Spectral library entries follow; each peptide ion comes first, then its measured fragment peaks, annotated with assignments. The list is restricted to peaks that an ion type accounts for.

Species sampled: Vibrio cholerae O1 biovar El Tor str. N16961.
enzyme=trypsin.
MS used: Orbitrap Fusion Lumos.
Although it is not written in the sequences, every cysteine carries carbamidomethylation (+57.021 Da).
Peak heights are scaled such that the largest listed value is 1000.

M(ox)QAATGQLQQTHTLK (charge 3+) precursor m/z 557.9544
{1153.632, 185} = y10;
{968.553, 688} = y8;
{951.533, 128} = y8-NH3;
{855.468, 1000} = y7;
{838.444, 618} = y7-NH3;
{837.459, 244} = y7-H2O;
{754.398, 330} = y14-NH3^2;
{753.906, 112} = y14-H2O^2;
{727.410, 928} = y6;
{710.384, 365} = y6-NH3;
{709.393, 269} = y6-H2O;
{704.303, 467} = b7;
{698.881, 747} = y13^2;
{689.879, 183} = y13-H2O^2;
{687.280, 150} = b7-NH3;
{686.292, 141} = b7-H2O;
{663.363, 634} = y12^2;
{654.854, 173} = y12-NH3^2;
{654.353, 136} = y12-H2O^2;
{640.305, 269} = b7-CH4SO;
{627.844, 543} = y11^2;
{619.333, 169} = y11-NH3^2;
{618.840, 99} = y11-H2O^2;
{599.352, 572} = y5;
{577.322, 454} = y10^2;
{576.245, 162} = b6;
{568.807, 152} = y10-NH3^2;
{552.280, 121} = prec-NH3^3;
{536.621, 315} = prec-CH4SO^3;
{519.219, 170} = b5;
{512.250, 100} = b6-CH4SO;
{501.210, 113} = b5-H2O;
{498.306, 349} = y4;
{484.781, 236} = y8^2;
{419.727, 216} = y7-NH3^2;
{419.234, 150} = y7-H2O^2;
{418.175, 240} = b4;
{361.245, 379} = y3;
{347.138, 558} = b3;
{287.135, 189} = TGQ internal;
{283.140, 217} = b3-CH4SO;
{276.101, 706} = b2;
{260.197, 176} = y2;
{259.075, 264} = b2-NH3;
{242.150, 145} = QL internal;
{239.114, 115} = TH internal;
{212.103, 253} = b2-CH4SO;
{186.087, 200} = GQ internal;
{147.113, 404} = y1;
{130.086, 197} = y1-NH3;
{129.102, 214} = y1-H2O;
{101.071, 401} = Imm-Q
Estimated confidence: 99%

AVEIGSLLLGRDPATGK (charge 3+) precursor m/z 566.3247
{1284.733, 49} = y13;
{1140.679, 29} = y11;
{1027.595, 100} = y10;
{914.510, 163} = y9;
{801.425, 184} = y8;
{784.402, 19} = y8-NH3;
{783.414, 17} = y8-H2O;
{763.933, 526} = y15^2;
{754.929, 122} = y15-H2O^2;
{699.412, 319} = y14^2;
{690.409, 19} = y14-H2O^2;
{642.870, 523} = y13^2;
{633.866, 32} = y13-H2O^2;
{614.359, 83} = y12^2;
{588.301, 18} = y6;
{570.843, 73} = y11^2;
{514.301, 97} = y10^2;
{473.274, 500} = y5;
{457.758, 61} = y9^2;
{455.263, 49} = y5-H2O;
{401.216, 32} = y8^2;
{387.189, 24} = EIGS internal;
{376.221, 18} = y4;
{371.231, 51} = IGSL internal;
{305.183, 144} = y3;
{300.156, 227} = b3;
{282.146, 18} = b3-H2O;
{258.146, 47} = IGS internal;
{243.135, 34} = EI internal;
{240.135, 73} = IGS-H2O internal;
{229.119, 45} = VE internal;
{225.124, 40} = EI-H2O internal;
{215.140, 152} = EI-CO internal;
{204.135, 143} = y2;
{201.124, 44} = SL internal;
{186.124, 25} = y2-H2O;
{171.113, 492} = b2;
{147.113, 51} = y1;
{143.118, 1000} = a2;
{130.087, 23} = y1-NH3;
{129.103, 50} = y1-H2O;
{102.055, 28} = Imm-E
Estimated confidence: 99%

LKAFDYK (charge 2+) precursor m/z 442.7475
{771.405, 168} = y6;
{754.383, 12} = y6-NH3;
{753.394, 15} = y6-H2O;
{643.310, 578} = y5;
{625.299, 37} = y5-H2O;
{575.320, 60} = b5;
{572.273, 86} = y4;
{497.203, 18} = AFDY internal;
{462.236, 94} = KAFD internal;
{425.204, 92} = y3;
{386.206, 69} = y6^2;
{377.693, 36} = y6-NH3^2;
{334.141, 192} = AFD internal;
{313.224, 31} = b3;
{310.177, 543} = y2;
{295.214, 15} = b3-H2O;
{292.166, 51} = y2-H2O;
{263.103, 19} = FD internal;
{242.187, 79} = b2;
{225.160, 31} = b2-NH3;
{219.113, 33} = AF internal;
{191.118, 29} = AF-CO internal;
{147.113, 149} = y1;
{136.076, 65} = Imm-Y;
{130.087, 55} = y1-NH3;
{129.103, 1000} = y1-H2O;
{120.081, 21} = Imm-F
Estimated confidence: 99%

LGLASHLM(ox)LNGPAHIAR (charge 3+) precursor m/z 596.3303
{1031.575, 483} = y10-CH4SO;
{948.539, 441} = y9;
{837.451, 895} = y16^2;
{835.455, 754} = y8;
{828.941, 326} = y16-NH3^2;
{809.435, 572} = y15^2 isotope;
{808.938, 366} = y15^2;
{805.452, 482} = y16-CH4SO^2;
{752.398, 609} = y14^2;
{721.411, 1000} = y7;
{716.879, 468} = y13^2;
{673.364, 481} = y12^2;
{664.392, 792} = y6;
{590.655, 332} = prec-NH3^3;
{575.001, 293} = prec-CH4SO^3;
{567.341, 316} = y5;
{558.638, 322} = y16^3;
{496.305, 480} = y4;
{361.210, 410} = y7^2;
{359.241, 419} = y3;
{332.698, 349} = y6^2;
{284.197, 349} = b3;
{248.654, 321} = y4^2;
{246.157, 376} = y2;
{175.119, 585} = y1;
{171.113, 621} = b2;
{143.118, 443} = a2;
{110.072, 863} = Imm-H
Estimated confidence: 99%